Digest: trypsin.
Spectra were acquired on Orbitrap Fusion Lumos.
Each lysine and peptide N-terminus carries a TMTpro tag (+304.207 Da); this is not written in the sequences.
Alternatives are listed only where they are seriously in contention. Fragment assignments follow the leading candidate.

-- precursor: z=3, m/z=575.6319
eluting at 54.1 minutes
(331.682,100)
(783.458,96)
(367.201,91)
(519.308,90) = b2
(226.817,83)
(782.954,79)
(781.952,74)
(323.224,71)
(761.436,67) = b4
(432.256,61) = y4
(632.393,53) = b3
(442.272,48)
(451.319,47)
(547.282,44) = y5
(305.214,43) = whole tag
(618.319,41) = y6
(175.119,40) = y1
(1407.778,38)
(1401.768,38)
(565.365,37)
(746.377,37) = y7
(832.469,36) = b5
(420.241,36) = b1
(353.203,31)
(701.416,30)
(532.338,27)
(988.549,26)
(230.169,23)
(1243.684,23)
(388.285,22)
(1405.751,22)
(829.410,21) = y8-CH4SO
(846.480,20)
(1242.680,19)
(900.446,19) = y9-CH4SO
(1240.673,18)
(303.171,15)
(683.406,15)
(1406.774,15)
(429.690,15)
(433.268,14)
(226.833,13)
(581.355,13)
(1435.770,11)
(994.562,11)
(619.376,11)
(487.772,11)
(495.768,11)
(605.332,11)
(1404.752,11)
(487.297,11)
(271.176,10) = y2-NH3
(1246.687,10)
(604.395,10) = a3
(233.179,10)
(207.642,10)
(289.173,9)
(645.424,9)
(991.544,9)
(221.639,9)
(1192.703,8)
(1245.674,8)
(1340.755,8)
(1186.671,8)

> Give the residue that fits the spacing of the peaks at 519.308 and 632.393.
Observed 113.085, residue mass 113.084, matched to leucine or isoleucine (L/I).

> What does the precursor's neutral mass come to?
In daltons, 1723.874, from (m/z − 1.00728) × 3.

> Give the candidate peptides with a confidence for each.
1. DVLEAM[Oxidation]QADSGIR | firm

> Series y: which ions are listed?
y1, y4, y5, y6 and y7.

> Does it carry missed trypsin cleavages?
The peptide contains none.